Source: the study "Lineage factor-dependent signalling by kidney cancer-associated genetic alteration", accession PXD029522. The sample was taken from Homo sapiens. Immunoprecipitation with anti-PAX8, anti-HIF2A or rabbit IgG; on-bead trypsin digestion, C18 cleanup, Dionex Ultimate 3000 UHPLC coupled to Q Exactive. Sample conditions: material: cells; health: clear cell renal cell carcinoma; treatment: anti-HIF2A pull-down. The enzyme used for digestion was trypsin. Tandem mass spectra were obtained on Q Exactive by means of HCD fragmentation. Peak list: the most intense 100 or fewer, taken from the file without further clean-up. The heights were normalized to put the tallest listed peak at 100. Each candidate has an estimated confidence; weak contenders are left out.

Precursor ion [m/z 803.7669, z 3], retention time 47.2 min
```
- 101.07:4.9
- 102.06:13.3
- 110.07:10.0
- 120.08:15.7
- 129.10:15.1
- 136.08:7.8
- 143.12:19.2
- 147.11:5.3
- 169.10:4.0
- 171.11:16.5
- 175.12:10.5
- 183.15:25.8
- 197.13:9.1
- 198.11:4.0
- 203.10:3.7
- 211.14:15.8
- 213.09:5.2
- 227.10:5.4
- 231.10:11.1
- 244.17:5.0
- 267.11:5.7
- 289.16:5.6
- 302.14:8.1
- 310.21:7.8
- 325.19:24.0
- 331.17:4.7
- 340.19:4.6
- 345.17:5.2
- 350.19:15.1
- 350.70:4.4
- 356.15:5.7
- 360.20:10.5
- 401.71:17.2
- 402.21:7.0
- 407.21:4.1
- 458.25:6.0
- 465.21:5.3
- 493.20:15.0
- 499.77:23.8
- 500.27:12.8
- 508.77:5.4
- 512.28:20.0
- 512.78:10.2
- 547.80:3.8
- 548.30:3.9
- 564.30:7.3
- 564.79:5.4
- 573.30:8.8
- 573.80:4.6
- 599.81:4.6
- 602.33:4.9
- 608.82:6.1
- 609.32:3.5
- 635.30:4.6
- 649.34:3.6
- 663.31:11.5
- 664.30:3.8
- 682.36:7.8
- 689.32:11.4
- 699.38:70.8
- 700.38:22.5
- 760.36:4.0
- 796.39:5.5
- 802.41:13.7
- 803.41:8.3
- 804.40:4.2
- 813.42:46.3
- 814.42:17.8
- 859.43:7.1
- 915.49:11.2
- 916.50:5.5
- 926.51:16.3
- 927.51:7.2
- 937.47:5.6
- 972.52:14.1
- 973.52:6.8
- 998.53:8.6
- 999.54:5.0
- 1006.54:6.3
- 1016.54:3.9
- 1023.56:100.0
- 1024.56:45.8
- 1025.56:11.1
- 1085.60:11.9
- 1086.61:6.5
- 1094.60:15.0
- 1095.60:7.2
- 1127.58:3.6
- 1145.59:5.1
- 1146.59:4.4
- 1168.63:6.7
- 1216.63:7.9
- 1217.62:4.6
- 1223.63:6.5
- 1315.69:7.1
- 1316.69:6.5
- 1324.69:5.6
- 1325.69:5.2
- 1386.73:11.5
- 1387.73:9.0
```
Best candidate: VAPEEHPVLLTEAPLNPK(+114.03)ANR
ID confidence: probable, 90%
Other possibilities: none
Modifications: glutarylation on K18
Theoretical neutral mass: 2408.2700 Da
Mass error: +3.7 ppm
Matched intensity: 75%
Bond coverage: 16 of 20
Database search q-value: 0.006
Neutral mass: 2408.279 Da
Order not shown by the fragments: V1-A2, P3-H6
Ions assigned: 102.06 is imm. E | 110.07 is imm. H | 143.12 is a_2 | 169.10 is int AP | 171.11 is b_2 | 175.12 is y_1 | 183.15 is int PL-28 | 197.13 is int PV | 203.10 is int TE-28 | 211.14 is int PL | 213.09 is int TE-18 | 227.10 is int PE | 231.10 is int TE | 267.11 is int EH | 289.16 is y_2 | 302.14 is int TEA | 310.21 is int PVL | 325.19 is int PLN | 340.19 is int PK(+114.03) | 350.19 is y_5^2 | 350.70 is y_5^2 M+1 | 356.15 is int PEE | 360.20 is y_3 | 407.21 is y_6^2 | 493.20 is int PEEH | 512.28 is y_8^2 | 512.78 is y_8^2 M+1 | 547.80 is y_9^2 | 548.30 is y_9^2 M+1 | 602.33 is y_4 | 649.34 is b_12-18^2 | 663.31 is b_6 | 682.36 is y_5-17 | 689.32 is int PEEHPV | 699.38 is y_5 | 700.38 is y_5 M+1 | 760.36 is b_7 | 796.39 is y_6-17 | 813.42 is y_6 | 814.42 is y_6 M+1 | 859.43 is b_8 | 926.51 is y_7 | 927.51 is y_7 M+1 | 972.52 is b_9 | 973.52 is b_9 M+1 | 998.53 is y_17-17^2 | 1006.54 is y_8-17 | 1016.54 is b_18-18^2 | 1023.56 is y_8 | 1024.56 is y_8 M+1 | 1025.56 is y_8 M+2 | 1085.60 is b_10 | 1086.61 is b_10 M+1 | 1094.60 is y_9 | 1095.60 is y_9 M+1 | 1168.63 is b_11-18 | 1223.63 is y_10 | 1315.69 is b_12 | 1316.69 is b_12 M+1 | 1324.69 is y_11 | 1325.69 is y_11 M+1 | 1386.73 is b_13 | 1387.73 is b_13 M+1